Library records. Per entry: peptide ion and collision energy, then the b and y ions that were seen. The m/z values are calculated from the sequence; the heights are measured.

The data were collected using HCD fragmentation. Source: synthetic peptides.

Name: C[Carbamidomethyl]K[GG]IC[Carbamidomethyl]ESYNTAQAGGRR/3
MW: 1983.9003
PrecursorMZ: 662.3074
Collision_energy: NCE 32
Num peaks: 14
175.119 3 y1
358.202 1 y7²⁺
403.176 7 b2
408.725 2 y8²⁺
445.263 1 y4
465.747 2 y9²⁺
516.260 7 b3
547.279 3 y10²⁺
590.794 14 y11²⁺
644.359 2 y6
655.316 15 y12²⁺
735.331 88 y13²⁺
791.873 100 y14²⁺
912.942 7 y15²⁺

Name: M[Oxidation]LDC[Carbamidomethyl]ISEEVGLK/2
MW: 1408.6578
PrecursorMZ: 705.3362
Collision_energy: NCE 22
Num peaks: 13
147.113 17 y1
261.127 67 b2
317.218 33 y3
376.154 33 b3
416.287 17 y4
536.184 25 b4
649.268 25 b5
674.372 17 y6
761.404 100 y7
874.488 33 y8
1034.519 50 y9
1093.454 17 b9
1149.546 100 y10

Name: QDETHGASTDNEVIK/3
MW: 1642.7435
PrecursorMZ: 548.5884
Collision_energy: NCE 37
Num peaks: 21
147.113 100 y1
244.093 32 b2
260.197 81 y2
306.125 7 b5²⁺
359.265 30 y3
373.135 2 b3
409.716 2 y7²⁺
488.308 20 y4
585.791 17 y11²⁺
602.351 47 y5
611.242 9 b5
636.315 3 y12²⁺
700.836 3 y13²⁺
717.378 53 y6
739.301 2 b7
758.350 3 y14²⁺
818.425 20 y7
905.457 23 y8
976.495 9 y9
1033.516 28 y10
1042.407 7 b10

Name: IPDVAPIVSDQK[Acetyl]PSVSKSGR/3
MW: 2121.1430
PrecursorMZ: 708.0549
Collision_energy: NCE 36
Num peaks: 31
175.119 3 y1
211.144 17 b2
267.653 1 y5²⁺
319.172 5 y3
326.171 9 b3
360.704 2 y7²⁺
409.230 12 y8²⁺
425.239 5 b4
447.267 4 y4
494.283 4 y9²⁺
496.277 7 b5
534.299 14 y5
558.312 1 y10²⁺
593.329 6 b6
615.826 2 y11²⁺
633.368 6 y6
659.341 4 y12²⁺
706.413 4 b7
708.876 10 y13²⁺
720.400 9 y7
805.482 3 b8
813.944 15 y15²⁺
817.453 100 y8
849.463 5 y16²⁺
987.558 12 y9
1115.617 8 y10
1230.644 5 y11
1317.676 20 y12
1416.744 8 y13
1529.828 1 y14
1626.881 1 y15

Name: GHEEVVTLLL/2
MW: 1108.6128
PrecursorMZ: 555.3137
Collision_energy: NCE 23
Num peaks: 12
132.102 9 y1
245.186 34 y2
358.270 2 y3
376.682 7 b7²⁺
433.224 35 b8²⁺
459.318 3 y4
489.766 23 b9²⁺
552.241 5 b5
651.310 11 b6
752.357 33 b7
865.441 100 b8
978.525 21 b9